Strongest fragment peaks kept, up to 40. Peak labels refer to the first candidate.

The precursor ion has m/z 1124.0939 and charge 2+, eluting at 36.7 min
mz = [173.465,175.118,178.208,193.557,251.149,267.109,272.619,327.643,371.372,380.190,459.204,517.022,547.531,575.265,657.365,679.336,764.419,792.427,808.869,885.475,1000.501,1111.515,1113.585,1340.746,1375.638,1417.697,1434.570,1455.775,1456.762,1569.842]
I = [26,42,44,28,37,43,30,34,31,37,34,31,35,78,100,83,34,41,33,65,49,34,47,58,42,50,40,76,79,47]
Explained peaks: 175.118 is y1, 657.365 is y6, 885.475 is y8, 1000.501 is y9, 1113.585 is y10, 1340.746 is y12, 1455.775 is y13, 679.336 is b6, 792.427 is b7, 380.190 is int. LEH
Putative peptide: IEGLEHIDKVIDIDQSPIGR (confidence 0.90)
Modified residues: none
Explained intensity: 42%
Bond coverage: 8 of 19
Protein match: UvrABC system protein A (Fjoh_4509, A5FBB4)
Residues: 678-697
Neutral mass: 2246.173 Da
Order not shown by the fragments: I1-H6, K9-V10, I13-D14, Q15-G19

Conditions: The sample comes from Flavobacterium johnsoniae UW101. Sample details: strain: UW101; material: soluble fraction; extract: SDS-PAGE gel bands, trypsin digest. The protease used was trypsin. Measurements were performed with Orbitrap Fusion Lumos as the instrument.